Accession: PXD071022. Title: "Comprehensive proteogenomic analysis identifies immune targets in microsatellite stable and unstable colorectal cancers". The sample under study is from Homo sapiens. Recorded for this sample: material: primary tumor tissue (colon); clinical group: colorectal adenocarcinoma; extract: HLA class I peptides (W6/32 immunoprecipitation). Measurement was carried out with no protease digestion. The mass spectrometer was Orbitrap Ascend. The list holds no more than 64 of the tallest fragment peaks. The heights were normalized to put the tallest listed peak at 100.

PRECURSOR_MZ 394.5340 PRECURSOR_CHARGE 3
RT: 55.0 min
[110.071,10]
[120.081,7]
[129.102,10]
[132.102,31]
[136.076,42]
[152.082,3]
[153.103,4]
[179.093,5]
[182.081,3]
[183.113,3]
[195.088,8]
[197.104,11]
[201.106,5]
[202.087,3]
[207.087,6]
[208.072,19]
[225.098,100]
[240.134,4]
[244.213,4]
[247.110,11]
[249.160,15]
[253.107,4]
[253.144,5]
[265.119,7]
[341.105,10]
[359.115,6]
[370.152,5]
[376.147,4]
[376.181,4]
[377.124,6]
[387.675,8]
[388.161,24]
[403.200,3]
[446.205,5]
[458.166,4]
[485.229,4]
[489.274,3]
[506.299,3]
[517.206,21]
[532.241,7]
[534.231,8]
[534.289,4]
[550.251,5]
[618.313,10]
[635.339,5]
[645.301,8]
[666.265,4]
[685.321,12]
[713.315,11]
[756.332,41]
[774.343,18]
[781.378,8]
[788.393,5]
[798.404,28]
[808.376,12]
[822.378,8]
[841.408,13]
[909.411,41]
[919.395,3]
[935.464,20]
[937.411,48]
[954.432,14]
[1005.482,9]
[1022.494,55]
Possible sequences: {"SHYEKEYIL": "firm"}
Chemical formula: C55H80N12O17
Calculated mass: 1180.5764 Da
Matched intensity: 51%
Bonds covered: 7 of 8
Source protein: Sialin (SLC17A5, Q9NRA2)
Protein positions: 259-267
Taxon: Homo sapiens
Measured neutral mass: 1180.580 Da
Order not shown by the fragments: S1-H2
Peak annotations: 132.102 y1 | 225.098 b2 | 388.161 b3 | 517.206 b4 | 645.301 b5 | 774.343 b6 | 387.675 b6^2 | 937.411 b7 | 207.087 b2-H2O | 370.152 b3-H2O | 756.332 b6-H2O | 919.395 b7-H2O | 197.104 a2 | 909.411 a7 | 550.251 internal YEKE | 110.071 imm. H | 136.076 imm. Y